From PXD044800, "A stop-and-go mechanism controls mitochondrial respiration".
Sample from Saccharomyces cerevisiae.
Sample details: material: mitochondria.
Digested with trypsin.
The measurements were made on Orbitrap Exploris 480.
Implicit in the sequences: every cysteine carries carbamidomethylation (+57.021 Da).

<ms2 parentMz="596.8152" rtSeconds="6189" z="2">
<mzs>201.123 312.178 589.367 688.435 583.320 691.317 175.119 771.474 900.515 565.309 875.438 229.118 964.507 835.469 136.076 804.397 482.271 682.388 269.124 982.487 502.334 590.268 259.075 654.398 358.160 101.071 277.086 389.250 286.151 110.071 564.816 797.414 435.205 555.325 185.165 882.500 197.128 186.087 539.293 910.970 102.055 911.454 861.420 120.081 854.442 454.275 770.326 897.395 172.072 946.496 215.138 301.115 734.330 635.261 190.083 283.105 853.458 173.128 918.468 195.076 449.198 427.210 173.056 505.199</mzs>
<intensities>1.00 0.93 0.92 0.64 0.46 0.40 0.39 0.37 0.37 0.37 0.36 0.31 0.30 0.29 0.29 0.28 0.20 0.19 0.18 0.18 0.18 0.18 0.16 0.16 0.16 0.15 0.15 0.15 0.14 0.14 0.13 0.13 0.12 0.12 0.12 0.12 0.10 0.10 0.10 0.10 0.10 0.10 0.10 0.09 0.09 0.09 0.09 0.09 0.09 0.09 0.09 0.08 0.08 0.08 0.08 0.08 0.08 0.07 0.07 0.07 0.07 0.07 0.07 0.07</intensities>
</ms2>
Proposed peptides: {"DLQ[Deamidated]M[Oxidation]VSLTLR": 0.99}
Molecular formula: C50H89N13O18S
Calculated mass: 1191.6169 Da
Explained intensity: 41%
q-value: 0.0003
Source protein: Prohibitin-1 (PHB1, P40961)
Protein positions: 86-95
Taxon: Saccharomyces cerevisiae
Order not fixed by the main ion series: D1-L2, T8-L9
Marked peaks: y1 175.119, a2 201.123, b2 229.118, b3 358.160, y3 389.250, y4 502.334, b4 505.199, parent-CH4SO^2 564.816, y5 589.367, y6 688.435, y7-CH4SO 771.474, y7 835.469, y8-CH4SO 900.515, y8-H2O 946.496, y8 964.507